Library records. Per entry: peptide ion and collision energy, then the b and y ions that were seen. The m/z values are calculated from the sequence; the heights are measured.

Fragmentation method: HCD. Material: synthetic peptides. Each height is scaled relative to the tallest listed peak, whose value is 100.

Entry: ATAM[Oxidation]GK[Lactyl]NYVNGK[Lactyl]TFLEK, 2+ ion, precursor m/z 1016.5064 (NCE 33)
147.113 (85.7%) y1
173.092 (18.8%) b2
244.129 (11.8%) b3
276.155 (100.0%) y2
536.308 (12.9%) y4
637.356 (31.2%) y5
894.493 (12.4%) y7
1008.536 (21.4%) y8
1107.604 (15.3%) y9
1384.711 (12.6%) y11

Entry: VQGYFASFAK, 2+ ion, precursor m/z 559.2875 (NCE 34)
147.113 (18.8%) y1
218.150 (24.4%) y2
228.134 (39.6%) b2
285.156 (13.1%) b3
335.682 (1.6%) y6 2+
365.218 (20.7%) y3
452.250 (28.8%) y4
509.753 (1.5%) y9 2+
523.287 (34.5%) y5
670.356 (31.5%) y6
833.419 (12.9%) y7
890.441 (100.0%) y8
1018.499 (7.9%) y9

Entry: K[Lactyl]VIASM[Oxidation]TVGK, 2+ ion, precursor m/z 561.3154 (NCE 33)
147.113 (16.9%) y1
204.134 (14.4%) y2
300.192 (52.8%) b2
303.203 (6.8%) y3
404.250 (7.4%) y4
413.276 (14.0%) b3
484.313 (2.3%) b4
551.286 (3.4%) y5
638.318 (23.5%) y6
709.355 (44.9%) y7
718.380 (1.7%) b6
819.428 (1.2%) b7
822.439 (100.0%) y8
921.507 (16.3%) y9
975.518 (2.0%) b9

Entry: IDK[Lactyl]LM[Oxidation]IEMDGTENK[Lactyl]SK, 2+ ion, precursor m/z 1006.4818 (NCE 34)
147.113 (29.2%) y1
229.118 (13.7%) b2
234.145 (10.9%) y2
429.234 (100.0%) b3
434.261 (12.5%) y3
542.318 (9.6%) b4
548.304 (18.2%) y4
677.346 (6.7%) y5
835.416 (15.7%) y7
950.443 (11.1%) y8
1081.483 (8.4%) y9
1210.526 (8.1%) y10

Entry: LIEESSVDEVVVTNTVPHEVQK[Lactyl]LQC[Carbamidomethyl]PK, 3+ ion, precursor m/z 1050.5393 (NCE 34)
147.113 (25.3%) y1
227.175 (100.0%) b2
244.166 (54.4%) y2
356.218 (35.5%) b3
485.261 (20.3%) b4

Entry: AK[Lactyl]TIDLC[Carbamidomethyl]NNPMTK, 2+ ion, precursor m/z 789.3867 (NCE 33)
147.113 (69.5%) y1
248.160 (20.8%) y2
272.160 (100.0%) b2
373.208 (77.2%) b3
476.254 (87.5%) y4
546.744 (10.1%) y9 2+
590.297 (18.6%) y5
601.319 (16.1%) b5
704.340 (21.5%) y6
1205.565 (36.9%) y10

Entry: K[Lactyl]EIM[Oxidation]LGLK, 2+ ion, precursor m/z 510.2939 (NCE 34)
147.113 (72.1%) y1
260.197 (11.4%) y2
295.646 (4.8%) b4 2+
317.218 (33.8%) y3
330.166 (58.7%) b2
430.302 (44.4%) y4
443.250 (22.7%) b3
577.338 (44.7%) y5
590.285 (16.5%) b4
690.422 (100.0%) y6
819.464 (68.5%) y7

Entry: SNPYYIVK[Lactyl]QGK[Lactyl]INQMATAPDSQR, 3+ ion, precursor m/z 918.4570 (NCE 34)
175.119 (55.8%) y1
202.082 (19.7%) b2
299.135 (15.0%) b3
303.178 (6.1%) y2
390.210 (47.9%) y3
462.198 (19.4%) b4
505.237 (5.3%) y4
602.289 (100.0%) y5
625.262 (13.3%) b5
673.326 (42.5%) y6
738.346 (16.0%) b6
774.374 (59.8%) y7
837.414 (11.4%) b7
845.411 (82.2%) y8
976.452 (44.8%) y9
1037.530 (9.6%) b8
1104.510 (16.8%) y10
1146.586 (42.2%) y19 2+
1218.553 (43.5%) y11
1222.610 (11.0%) b10
1331.637 (13.3%) y12